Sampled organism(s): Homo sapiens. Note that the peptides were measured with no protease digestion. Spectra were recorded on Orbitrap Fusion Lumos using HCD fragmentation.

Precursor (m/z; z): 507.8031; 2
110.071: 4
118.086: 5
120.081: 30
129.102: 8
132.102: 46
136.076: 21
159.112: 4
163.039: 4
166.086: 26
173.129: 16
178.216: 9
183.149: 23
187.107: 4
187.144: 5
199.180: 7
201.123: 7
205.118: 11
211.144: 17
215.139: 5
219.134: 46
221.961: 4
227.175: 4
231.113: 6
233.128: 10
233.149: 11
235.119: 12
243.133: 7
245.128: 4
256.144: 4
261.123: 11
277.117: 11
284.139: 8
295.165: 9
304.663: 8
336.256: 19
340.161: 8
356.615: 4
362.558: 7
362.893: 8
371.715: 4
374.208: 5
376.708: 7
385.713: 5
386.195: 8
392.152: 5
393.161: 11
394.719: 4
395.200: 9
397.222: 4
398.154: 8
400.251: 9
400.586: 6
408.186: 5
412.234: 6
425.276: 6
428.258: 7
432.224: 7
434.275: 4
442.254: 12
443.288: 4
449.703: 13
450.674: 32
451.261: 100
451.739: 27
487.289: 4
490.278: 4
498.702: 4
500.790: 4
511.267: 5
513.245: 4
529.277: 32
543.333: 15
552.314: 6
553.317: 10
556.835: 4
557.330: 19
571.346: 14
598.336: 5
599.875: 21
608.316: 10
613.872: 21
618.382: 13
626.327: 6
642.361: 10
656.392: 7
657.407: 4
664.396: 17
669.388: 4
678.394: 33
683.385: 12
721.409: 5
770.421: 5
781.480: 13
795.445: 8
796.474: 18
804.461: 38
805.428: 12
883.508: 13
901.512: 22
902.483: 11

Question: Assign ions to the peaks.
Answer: y1 132.102 | a2 183.149 | y2-H2O 201.123 | b2 211.144 | y2 219.134 | b3 397.222 | internal PWK 412.234 | b8²⁺ 442.254 | y8²⁺ 451.261 | y6 618.382 | internal PWKSLA 683.385 | b7 796.474 | y7 804.461 | b8 883.508 | y8 901.512

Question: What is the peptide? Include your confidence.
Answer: LPWKSLASI
Estimated confidence: firm

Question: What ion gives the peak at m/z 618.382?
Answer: The peak at m/z 618.382 is y6: the last 6 residues (KSLASI), charge 1+.